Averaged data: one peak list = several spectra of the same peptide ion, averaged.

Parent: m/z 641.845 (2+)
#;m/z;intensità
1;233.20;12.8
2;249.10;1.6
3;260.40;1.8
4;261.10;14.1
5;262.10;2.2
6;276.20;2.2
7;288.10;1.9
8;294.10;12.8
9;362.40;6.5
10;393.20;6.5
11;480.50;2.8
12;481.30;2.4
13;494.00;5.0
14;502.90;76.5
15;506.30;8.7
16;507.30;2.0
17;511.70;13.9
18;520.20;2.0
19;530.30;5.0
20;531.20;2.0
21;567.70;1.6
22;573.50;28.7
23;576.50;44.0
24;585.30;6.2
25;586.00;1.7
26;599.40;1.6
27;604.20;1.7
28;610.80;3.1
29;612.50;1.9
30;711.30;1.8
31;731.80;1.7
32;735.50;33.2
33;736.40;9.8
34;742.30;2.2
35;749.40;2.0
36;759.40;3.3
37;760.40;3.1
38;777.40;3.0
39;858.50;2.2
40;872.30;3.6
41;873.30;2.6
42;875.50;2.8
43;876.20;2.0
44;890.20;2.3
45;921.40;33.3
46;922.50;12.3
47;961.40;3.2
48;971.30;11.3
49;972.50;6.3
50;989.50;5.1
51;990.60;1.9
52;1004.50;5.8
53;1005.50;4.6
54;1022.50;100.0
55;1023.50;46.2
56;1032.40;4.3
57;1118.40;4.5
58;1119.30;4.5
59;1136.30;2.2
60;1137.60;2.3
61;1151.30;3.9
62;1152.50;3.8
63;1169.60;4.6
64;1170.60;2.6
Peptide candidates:
1. IFTWNDLVFK	99%
Modified residues: none | Calculated monoisotopic mass: 1281.6758 Da | Cleavages seen: 7 of 9 | Species: Schizosaccharomyces pombe
Marked peaks:
mz,ion
233.20,a2
261.10,b2
276.20,y2-H2O
294.10,y2
393.20,y3
502.90,y8-H2O^2+
506.30,y4
507.30,y4 M+1
511.70,y8^2+
530.30,b4-H2O
531.20,b4-H2O M+1
576.50,y9-H2O^2+
585.30,y9^2+
735.50,y6
736.40,y6 M+1
759.40,b6-H2O
777.40,b6
921.40,y7
922.50,y7 M+1
989.50,b8
990.60,b8 M+1
1004.50,y8-H2O
1022.50,y8
1023.50,y8 M+1
1169.60,y9
1170.60,y9 M+1

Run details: Source organism: Schizosaccharomyces pombe. Dissociation method: CID. Low-resolution MS/MS; allow 0.5 m/z on fragment masses.